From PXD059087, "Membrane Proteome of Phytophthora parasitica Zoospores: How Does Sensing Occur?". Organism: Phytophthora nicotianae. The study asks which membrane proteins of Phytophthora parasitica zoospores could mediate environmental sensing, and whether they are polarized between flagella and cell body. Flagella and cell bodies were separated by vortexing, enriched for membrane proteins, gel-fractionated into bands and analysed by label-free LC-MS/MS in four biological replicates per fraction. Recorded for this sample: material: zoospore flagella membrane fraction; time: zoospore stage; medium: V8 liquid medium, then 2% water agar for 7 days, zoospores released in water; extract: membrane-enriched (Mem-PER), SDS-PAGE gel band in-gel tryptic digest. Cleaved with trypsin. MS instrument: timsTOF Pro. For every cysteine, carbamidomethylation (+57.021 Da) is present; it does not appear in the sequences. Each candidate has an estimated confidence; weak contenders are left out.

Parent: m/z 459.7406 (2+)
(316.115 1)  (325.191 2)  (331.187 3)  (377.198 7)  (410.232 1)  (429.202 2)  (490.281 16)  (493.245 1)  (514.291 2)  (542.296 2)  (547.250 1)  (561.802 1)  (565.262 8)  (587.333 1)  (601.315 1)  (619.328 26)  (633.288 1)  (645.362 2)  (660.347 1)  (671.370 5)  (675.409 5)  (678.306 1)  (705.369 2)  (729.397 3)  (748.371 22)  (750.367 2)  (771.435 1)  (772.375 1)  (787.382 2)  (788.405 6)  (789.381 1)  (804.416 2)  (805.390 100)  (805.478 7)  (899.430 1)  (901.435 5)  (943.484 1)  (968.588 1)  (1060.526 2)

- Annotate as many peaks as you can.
  377.198: y3 +MAR; 490.281: y4 +L; 619.328: y5 +E; 748.371: y6 +E; 805.390: y7 +G; 429.202: b4; 601.315: y5-H2O; 787.382: y7-H2O; 316.115: internal GEE

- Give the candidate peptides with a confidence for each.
  LGEELMAR
Certainty: 0.99